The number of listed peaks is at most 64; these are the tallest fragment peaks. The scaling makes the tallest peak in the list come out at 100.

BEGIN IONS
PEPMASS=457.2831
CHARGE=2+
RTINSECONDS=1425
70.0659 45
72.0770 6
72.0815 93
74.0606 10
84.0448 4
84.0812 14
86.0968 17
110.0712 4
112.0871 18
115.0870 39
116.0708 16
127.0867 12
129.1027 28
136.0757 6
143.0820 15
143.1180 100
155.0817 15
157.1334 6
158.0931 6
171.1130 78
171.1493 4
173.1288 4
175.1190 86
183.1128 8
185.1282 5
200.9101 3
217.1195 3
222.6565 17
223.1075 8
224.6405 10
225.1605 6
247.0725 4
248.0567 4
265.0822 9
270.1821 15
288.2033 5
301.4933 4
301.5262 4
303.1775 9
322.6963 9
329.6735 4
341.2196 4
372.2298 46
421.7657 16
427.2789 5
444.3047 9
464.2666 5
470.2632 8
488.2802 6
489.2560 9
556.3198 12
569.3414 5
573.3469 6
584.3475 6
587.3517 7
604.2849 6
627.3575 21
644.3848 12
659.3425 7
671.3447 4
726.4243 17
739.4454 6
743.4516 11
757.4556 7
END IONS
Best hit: AVVAELRR
Match confidence: 0.99
Chemical formula: C39H72N14O11
Mass error: +1.3 ppm
Backbone bonds with an ion: 6 of 7
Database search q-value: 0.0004
Taxon: Streptomyces peucetius
Neutral mass: 912.552 Da
Annotation: a2+ at 143.1180; imm(V) at 72.0815; y1+ at 175.1190; b2+ at 171.1130; y6++ at 372.2298; y5-NH3+ at 627.3575; imm(R-NH3) at 112.0871; y6-NH3+ at 726.4243; imm(L/I) at 86.0968; y7++ at 421.7657; b3+ at 270.1821; y4-NH3+ at 556.3198; y5+ at 644.3848; y6+ at 743.4516; y3+ at 444.3047; y5++ at 322.6963; b5+ at 470.2632; y1-NH3+ at 158.0931; y4+ at 573.3469; b7+ at 739.4454; y3-NH3+ at 427.2789; b4+ at 341.2196; imm(E-H2O) at 84.0448

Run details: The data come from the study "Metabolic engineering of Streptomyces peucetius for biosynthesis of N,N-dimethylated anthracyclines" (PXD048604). The sample comes from Streptomyces peucetius subsp. caesius. Proteolytic enzyme: trypsin. Spectra were recorded on Q Exactive HF using HCD fragmentation.